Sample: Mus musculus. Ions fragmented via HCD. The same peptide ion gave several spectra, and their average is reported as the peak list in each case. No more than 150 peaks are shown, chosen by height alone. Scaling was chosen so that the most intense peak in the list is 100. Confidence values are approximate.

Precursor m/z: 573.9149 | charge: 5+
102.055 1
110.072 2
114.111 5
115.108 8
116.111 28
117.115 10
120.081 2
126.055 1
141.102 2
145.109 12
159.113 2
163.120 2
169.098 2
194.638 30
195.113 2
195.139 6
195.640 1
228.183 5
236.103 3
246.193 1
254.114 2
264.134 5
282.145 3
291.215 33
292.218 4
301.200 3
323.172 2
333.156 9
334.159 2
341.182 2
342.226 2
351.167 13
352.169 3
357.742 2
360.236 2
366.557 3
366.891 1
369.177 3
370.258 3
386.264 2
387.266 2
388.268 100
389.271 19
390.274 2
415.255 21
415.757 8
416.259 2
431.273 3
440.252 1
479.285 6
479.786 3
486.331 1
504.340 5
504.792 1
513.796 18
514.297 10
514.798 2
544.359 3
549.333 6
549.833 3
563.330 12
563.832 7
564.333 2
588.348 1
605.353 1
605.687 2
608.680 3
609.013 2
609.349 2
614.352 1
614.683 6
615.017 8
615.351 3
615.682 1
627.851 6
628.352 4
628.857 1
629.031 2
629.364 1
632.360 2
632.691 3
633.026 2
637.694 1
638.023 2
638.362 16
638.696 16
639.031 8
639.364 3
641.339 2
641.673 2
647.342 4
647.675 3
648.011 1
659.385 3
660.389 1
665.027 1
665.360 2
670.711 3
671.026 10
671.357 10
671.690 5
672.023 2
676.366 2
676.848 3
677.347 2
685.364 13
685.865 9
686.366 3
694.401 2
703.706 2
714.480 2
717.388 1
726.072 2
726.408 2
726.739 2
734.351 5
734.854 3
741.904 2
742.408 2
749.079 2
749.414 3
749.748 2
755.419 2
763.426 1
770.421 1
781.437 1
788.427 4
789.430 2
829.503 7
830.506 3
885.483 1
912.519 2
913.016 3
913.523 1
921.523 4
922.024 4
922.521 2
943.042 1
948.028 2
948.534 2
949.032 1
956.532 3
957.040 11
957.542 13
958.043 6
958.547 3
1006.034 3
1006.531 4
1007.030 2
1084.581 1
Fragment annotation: y1 +K[iTRAQ4plex] 291.215, y2 +P 388.268, y2(2+) 194.638, b2 +[iTRAQ4plex]-SK[iTRAQ4plex] 504.340, b3(2+) +P 301.200, b4 +L 714.480, b4(2+) 357.742, b5 +D 829.503, b5(2+) 415.255, b6(2+) +Q 479.285, b10(2+) 734.351, b13(3+) +LSK[iTRAQ4plex] 647.342, b14(2+) +A 1006.034, b14(3+) 671.026, y2-H2O 370.258, b2-H2O 486.331, b7-H3PO4(2+) 513.796, b8-H3PO4(2+) 563.330, b9-H3PO4(2+) 627.851, b10-H3PO4(2+) 685.364, b11-H3PO4(2+) 741.904, b13-H3PO4(2+) 921.523, b14-H3PO4(2+) 957.040, internal AP-CO 141.102, internal AP 169.098, internal PP 195.113, internal PPS-H2O 264.134, internal PPS 282.145, internal SK[iTRAQ4plex]-H2O 342.226, internal SK[iTRAQ4plex] 360.236, internal PPSS 369.177, internal SK[iTRAQ4plex]A 431.273, internal LSK[iTRAQ4plex]A 544.359, internal DLSK[iTRAQ4plex] 588.348, immonium E 102.055, tag ion 145.109, reporter ion 114.111, reporter ion 115.108, reporter ion 116.111, reporter ion 117.115, y2(2+)+i 195.139, y2(2+)+2i 195.640, y1+i 292.218, y2+i 389.271, y2+2i 390.274, b5(2+)+i 415.757, b5(2+)+2i 416.259, b6(2+)+i 479.786, b7-H3PO4(2+)+i 514.297, b7-H3PO4(2+)+2i 514.798, b8-H3PO4(2+)+i 563.832, b8-H3PO4(2+)+2i 564.333, b9-H3PO4(2+)+i 628.352, b9-H3PO4(2+)+2i 628.857, b9-H3PO4(2+)+3i 629.364, b13(3+)+i 647.675, b13(3+)+2i 648.011, b14(3+)+i 671.357, b14(3+)+2i 671.690, b14(3+)+3i 672.023, b10-H3PO4(2+)+i 685.865, b10-H3PO4(2+)+2i 686.366, b10(2+)+i 734.854, b11-H3PO4(2+)+i 742.408, b5+i 830.506, b13-H3PO4(2+)+i 922.024, b13-H3PO4(2+)+2i 922.521, b14-H3PO4(2+)+i 957.542, b14-H3PO4(2+)+2i 958.043, b14-H3PO4(2+)+3i 958.547, b14(2+)+i 1006.531, b14(2+)+2i 1007.030
Candidate peptides:
1) [iTRAQ4plex]-SK[iTRAQ4plex]PLDQS[Phospho]VEDLSK[iTRAQ4plex]APPSSVPK[iTRAQ4plex] 99%
Modifications: an iTRAQ 4-plex tag on the N-terminus, an iTRAQ 4-plex tag on K2, phosphorylation on S7, an iTRAQ 4-plex tag on K13 and an iTRAQ 4-plex tag on K21
Calculated monoisotopic mass: 2864.5384 Da
Explained intensity: 71%
Backbone bonds with an ion: 10 of 20
From protein: Formin-like protein 1 (Fmnl1, Q9JL26)